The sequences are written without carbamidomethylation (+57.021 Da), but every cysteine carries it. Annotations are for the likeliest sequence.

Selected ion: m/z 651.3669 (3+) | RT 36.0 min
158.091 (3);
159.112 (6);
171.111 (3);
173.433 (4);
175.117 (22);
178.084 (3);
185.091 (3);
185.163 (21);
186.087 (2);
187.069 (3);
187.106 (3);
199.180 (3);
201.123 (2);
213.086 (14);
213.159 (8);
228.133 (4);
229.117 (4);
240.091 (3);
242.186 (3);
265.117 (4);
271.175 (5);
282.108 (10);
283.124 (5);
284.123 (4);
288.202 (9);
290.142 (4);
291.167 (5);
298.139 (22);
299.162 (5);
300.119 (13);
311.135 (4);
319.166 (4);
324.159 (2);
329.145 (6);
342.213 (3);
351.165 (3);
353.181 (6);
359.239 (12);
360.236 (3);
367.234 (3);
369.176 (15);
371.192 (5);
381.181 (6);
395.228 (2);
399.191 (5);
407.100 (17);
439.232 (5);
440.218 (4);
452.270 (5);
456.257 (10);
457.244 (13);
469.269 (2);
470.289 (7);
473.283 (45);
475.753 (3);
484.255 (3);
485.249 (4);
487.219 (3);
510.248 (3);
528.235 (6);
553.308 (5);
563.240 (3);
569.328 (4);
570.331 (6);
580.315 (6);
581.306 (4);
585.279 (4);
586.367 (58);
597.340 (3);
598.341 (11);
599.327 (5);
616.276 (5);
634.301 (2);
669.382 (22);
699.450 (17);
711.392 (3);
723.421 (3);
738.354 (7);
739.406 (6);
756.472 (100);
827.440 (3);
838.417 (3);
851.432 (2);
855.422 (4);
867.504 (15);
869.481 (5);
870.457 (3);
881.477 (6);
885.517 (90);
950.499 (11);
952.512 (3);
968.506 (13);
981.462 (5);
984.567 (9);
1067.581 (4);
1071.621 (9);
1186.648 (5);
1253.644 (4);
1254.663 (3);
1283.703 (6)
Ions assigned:
158.091	y1-NH3
159.112	int SV-CO
171.111	int GL
175.117	y1
185.091	int PD-CO
185.163	a2
186.087	int NA
187.106	int SV
201.123	int VE-CO
213.086	int PD
213.159	b2
228.133	int LN
229.117	int VE
242.186	int LK
271.175	y2-NH3
282.108	int PDS-H2O
284.123	int APD
288.202	y2
291.167	b5-NH3^2+
300.119	int PDS
311.135	int EQA-H2O
329.145	int EQA
342.213	y3-NH3
359.239	y3
456.257	y4-NH3
457.244	int KEQA
470.289	b4
473.283	y4
475.753	b9-H2O^2+
586.367	y5
669.382	b6
699.450	y6
756.472	y7
867.504	y8-H2O
870.457	y16^2+
881.477	b8
885.517	y8
950.499	b9-H2O
968.506	b9
984.567	y9
1067.581	b10
1071.621	y10
1186.648	y11
1253.644	b12
1283.703	y12
Best candidate: VLKEQAPDSVEGLLNALR
Confidence: 0.99
Elemental formula: C85H146N24O28
Theoretical neutral mass: 1951.0738 Da
Error: +2.6 ppm
Bonds covered: 14 of 17
Protein: CYFIP-related Rac1 interactor A (Cyria, Q8BHZ0)
Species: Mus musculus
Order not fixed by the main ion series: V1-L2, K3-E4, Q5-A6

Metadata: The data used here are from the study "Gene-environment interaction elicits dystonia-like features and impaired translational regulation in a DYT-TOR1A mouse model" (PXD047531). Sampled organism(s): Mus musculus. The study tests whether a peripheral nerve crush injury triggers dystonia-like movement in mice carrying the DYT-TOR1A knock-in mutation, compared with wild-type mice. Cortex, striatum and cerebellum from injured and naive animals were profiled by proteomics as part of a multi-omic analysis. Recorded for this sample: material: cerebral cortex; treatment: naive (no nerve injury); fraction: 5. Digest: trypsin. Note that the data were acquired on Orbitrap Fusion with HCD fragmentation.